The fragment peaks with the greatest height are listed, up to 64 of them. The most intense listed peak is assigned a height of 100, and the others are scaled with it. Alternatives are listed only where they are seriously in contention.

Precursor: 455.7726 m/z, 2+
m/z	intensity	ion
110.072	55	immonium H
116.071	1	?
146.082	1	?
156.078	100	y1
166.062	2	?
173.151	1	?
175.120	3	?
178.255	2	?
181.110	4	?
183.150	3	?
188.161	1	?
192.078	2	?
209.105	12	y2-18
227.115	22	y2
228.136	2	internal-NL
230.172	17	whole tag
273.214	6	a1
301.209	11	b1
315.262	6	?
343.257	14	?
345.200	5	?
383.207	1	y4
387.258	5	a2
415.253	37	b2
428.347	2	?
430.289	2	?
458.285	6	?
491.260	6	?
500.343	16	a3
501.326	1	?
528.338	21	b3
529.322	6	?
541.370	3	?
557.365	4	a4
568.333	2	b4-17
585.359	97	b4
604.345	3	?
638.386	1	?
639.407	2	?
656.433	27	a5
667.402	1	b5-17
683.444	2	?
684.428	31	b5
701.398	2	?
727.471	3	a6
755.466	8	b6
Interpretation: [TMT6plex]-ANLGVAH
Assignment confidence: 98%
Chemical formula: C37[13C]4H68N11[15N]O11
Bonds covered: 6 of 6
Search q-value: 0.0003
Protein: RarD protein, DMT superfamily transporter (Dhaf_2317, B8FTB4)
Protein positions: 294-300
Precursor neutral mass: 909.531 Da
Termini: one end was not made by the enzyme
Order not shown by the fragments: none

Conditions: Biological source: Desulfitobacterium hafniense DCB-2. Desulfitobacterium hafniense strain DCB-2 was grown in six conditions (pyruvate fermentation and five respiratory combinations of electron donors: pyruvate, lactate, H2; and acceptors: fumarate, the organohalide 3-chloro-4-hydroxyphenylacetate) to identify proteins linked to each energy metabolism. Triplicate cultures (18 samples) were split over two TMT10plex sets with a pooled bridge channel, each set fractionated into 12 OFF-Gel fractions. Recorded for this sample: strain: DCB-2; material: cells; extract: OFF-Gel peptide fraction; fraction: 10. The protein sample was treated with trypsin for digestion. Recorded with HCD fragmentation (instrument: Orbitrap Fusion Lumos).